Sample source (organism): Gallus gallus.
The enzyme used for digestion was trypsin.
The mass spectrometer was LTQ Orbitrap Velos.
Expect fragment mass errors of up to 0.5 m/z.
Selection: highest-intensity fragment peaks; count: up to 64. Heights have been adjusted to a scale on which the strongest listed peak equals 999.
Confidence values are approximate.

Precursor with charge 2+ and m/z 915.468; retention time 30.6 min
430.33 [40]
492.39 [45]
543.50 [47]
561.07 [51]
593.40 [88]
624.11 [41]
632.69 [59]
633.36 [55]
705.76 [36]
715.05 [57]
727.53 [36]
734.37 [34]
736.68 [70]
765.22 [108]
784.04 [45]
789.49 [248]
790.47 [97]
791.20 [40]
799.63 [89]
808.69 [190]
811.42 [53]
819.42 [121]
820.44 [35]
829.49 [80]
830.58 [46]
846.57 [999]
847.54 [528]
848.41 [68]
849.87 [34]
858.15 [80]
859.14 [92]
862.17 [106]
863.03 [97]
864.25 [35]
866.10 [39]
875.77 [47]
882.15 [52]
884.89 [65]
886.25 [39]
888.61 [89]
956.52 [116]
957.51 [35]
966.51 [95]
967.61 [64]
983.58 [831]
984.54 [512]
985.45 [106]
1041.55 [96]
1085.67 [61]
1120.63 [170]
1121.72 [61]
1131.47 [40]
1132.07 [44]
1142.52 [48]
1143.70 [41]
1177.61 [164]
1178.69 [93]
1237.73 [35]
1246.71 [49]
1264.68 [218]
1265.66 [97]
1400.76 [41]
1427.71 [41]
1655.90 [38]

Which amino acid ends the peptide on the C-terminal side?
That is arginine (R).

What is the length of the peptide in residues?
The peptide has 17 residues.

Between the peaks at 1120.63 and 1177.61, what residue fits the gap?
The interval measures 56.98 and matches glycine (G), residue mass 57.02.

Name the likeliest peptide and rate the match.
{"ITSTYSGHHGPVYALAR": "99%"}

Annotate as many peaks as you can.
430.33,y4
593.40,y5
789.49,y7
846.57,y8
983.58,y9
492.39,y9++
1120.63,y10
1177.61,y11
1264.68,y12
1427.71,y13
765.22,y14++
808.69,y15++
859.14,y16++
1041.55,b10
1237.73,b12
1400.76,b13
1655.90,b16
1246.71,y12-H2O
799.63,y15-H2O++
966.51,b9-H2O
956.52,a9
819.42,a8 or b16-H2O++
829.49,y8-NH3 or b8-H2O
790.47,y7 13C
967.61,b9-H2O 13C
1121.72,y10 13C
1178.69,y11 13C
1265.66,y12 13C